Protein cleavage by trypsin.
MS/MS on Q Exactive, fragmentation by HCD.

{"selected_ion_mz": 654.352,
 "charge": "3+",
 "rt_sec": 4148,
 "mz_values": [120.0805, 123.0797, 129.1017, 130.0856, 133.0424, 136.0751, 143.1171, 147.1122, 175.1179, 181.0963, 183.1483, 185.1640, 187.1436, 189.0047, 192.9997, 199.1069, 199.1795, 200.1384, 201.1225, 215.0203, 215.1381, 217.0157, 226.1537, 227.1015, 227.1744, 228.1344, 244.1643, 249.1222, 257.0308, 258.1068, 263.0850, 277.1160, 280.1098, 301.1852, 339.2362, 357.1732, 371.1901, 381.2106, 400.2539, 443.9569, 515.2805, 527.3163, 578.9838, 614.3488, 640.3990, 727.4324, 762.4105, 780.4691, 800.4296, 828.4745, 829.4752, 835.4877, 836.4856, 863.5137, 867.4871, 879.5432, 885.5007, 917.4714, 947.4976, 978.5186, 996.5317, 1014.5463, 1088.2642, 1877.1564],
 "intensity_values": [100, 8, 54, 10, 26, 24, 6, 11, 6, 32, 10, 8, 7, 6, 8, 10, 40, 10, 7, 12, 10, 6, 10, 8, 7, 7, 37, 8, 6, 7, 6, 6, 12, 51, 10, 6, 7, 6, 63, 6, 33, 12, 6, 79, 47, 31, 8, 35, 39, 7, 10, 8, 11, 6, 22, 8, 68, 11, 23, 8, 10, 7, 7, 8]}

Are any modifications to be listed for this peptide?
Yes. Modification(s): carbamidomethylation on C7.

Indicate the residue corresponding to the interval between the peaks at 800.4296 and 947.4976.
The two peaks differ by 147.0680; this matches phenylalanine (F), residue mass 147.0684.

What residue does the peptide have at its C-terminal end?
Lysine (K).

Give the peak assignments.
y1 +K at 147.1122; y2 +P at 244.1643; y3 +G at 301.1852; y4 +V at 400.2539; y5 +D at 515.2805; y6 +V at 614.3488; y7 +I at 727.4324; y8 +T at 828.4745; y9 +G at 885.5007; y10 +E at 1014.5463; b2 +KP at 226.1537; b3 +L at 339.2362; b5 +ST at 527.3163; b6 +I at 640.3990; b7 +C(cam) at 800.4296; b8 +F at 947.4976; y1-H2O at 129.1017; y1-NH3 at 130.0856; y9-H2O at 867.4871; y10-H2O at 996.5317; internal-TI-CO at 187.1436; internal-LS at 201.1225; internal-TI at 215.1381; internal-FE-CO at 249.1222; internal-FE at 277.1160; internal-VDVG at 371.1901; Imm-F at 120.0805; Imm-C(cam) at 133.0424

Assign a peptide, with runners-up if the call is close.
KPLSTIC(cam)FEGTIVDVGPK [99%]

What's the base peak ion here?
The peak at m/z 120.0805 is Imm-F: the immonium ion of phenylalanine.

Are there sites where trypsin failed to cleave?
Missed cleavages: none.

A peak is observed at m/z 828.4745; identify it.
Ion: y8. m/z: 828.4745. Corresponds to the last 8 residues (TIVDVGPK), charge 1+.

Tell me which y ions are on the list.
y1, y2, y3, y4, y5, y6, y7, y8, y9 and y10.